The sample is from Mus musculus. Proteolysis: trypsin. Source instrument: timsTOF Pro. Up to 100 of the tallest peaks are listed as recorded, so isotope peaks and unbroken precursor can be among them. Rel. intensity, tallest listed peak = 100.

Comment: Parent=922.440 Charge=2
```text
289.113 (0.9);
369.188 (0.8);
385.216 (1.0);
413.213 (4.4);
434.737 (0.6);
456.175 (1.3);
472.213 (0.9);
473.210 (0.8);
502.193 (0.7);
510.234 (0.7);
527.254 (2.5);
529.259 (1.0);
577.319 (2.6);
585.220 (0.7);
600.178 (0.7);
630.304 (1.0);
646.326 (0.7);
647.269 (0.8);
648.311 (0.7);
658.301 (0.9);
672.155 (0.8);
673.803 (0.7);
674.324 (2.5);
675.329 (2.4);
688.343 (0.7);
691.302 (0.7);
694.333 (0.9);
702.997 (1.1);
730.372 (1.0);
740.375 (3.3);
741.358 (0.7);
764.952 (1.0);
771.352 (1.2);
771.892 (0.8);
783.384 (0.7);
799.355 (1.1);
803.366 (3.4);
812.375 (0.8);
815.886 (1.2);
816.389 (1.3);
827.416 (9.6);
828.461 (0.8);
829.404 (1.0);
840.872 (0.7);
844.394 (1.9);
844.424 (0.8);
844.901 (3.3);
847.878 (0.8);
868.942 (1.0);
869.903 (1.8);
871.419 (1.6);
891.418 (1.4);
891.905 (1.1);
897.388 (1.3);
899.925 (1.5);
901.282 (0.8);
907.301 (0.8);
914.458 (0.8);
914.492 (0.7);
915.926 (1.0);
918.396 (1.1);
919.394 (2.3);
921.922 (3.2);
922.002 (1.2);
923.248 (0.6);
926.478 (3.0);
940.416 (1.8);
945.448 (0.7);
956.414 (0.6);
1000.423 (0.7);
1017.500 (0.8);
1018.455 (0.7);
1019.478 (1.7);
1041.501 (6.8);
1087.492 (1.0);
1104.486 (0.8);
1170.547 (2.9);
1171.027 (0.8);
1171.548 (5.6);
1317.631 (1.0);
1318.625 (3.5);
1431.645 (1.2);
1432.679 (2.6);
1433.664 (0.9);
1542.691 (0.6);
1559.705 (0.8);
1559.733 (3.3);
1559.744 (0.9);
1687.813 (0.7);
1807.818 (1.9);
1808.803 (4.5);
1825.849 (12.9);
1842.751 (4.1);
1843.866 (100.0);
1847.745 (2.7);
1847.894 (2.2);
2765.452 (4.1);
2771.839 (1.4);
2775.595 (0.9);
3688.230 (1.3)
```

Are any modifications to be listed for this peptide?
Reportable modification: yes; carbamidomethylation on the N-terminus.

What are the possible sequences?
{"(+57.02)-VGAQNFEDVSYESTLK": "probable, 90%"}

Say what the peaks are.
m/z 577.319: y5
m/z 740.375: y6 +Y
m/z 827.416: y7 +S
m/z 926.478: y8 +V
m/z 1041.501: y9 +D
m/z 1170.547: y10 +E
m/z 1317.631: y11 +F
m/z 1431.645: y12 +N
m/z 1559.733: y13 +Q
m/z 815.886: y14++ +A
m/z 844.394: y15++ +G
m/z 413.213: b4
m/z 527.254: b5 +N
m/z 674.324: b6 +F
m/z 803.366: b7 +E
m/z 918.396: b8 +D
m/z 1104.486: b10 +VS
m/z 1542.691: y13-NH3
m/z 771.352: y13-H2O++
m/z 510.234: b5-NH3
m/z 1000.423: b9-NH3
m/z 385.216: a4
m/z 646.326: a6
m/z 1843.866: precursor
m/z 816.389: y14++ isotope
m/z 844.901: y15++ isotope